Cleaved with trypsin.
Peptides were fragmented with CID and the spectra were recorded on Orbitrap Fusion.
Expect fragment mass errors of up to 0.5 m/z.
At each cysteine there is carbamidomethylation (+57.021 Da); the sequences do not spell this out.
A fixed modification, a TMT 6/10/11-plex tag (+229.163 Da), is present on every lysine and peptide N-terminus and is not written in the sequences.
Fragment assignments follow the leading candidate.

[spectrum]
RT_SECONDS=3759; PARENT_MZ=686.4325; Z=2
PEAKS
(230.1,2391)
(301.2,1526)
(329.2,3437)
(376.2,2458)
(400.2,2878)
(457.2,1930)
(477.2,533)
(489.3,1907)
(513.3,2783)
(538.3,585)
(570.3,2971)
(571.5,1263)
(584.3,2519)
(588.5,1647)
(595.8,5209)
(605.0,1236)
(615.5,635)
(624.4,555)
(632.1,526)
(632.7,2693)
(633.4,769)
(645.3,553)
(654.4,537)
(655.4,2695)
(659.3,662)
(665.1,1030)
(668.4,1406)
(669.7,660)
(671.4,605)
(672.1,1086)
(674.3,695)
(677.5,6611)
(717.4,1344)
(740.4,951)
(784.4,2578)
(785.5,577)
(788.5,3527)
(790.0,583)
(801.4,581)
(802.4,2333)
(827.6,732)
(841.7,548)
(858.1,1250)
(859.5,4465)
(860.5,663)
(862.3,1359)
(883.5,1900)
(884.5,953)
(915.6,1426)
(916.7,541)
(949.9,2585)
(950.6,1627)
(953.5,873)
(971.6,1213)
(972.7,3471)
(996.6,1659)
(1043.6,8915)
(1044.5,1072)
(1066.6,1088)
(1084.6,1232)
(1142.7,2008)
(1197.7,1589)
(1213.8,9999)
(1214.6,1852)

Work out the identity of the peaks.
y8 at 802.4 | y9 at 915.6 | y10 at 1043.6 | b1 at 329.2 | b2 at 457.2 | b3 at 570.3 | b5 at 740.4 | b6 at 827.6 | b8 at 971.6 | b9 at 1084.6 | b10 at 1197.7 | y7-H2O at 671.4 | y8-H2O at 784.4 | b8-H2O at 953.5 | b9-H2O at 1066.6 | a1 at 301.2 | a4 at 655.4 | precursor-H2O++ at 677.5 | b3 M+1 at 571.5 | y9 M+1 at 916.7 | y10 M+1 at 1044.5

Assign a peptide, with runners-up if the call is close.
VQLLGSGSILR 99%

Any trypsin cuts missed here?
None.

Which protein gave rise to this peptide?
Pyruvate dehydrogenase E1 component (aceE, P0AFG9), residues 727 to 737.

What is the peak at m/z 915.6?
m/z 915.6 is labelled y9, which refers to the last 9 residues (LLGSGSILR), charge 1+.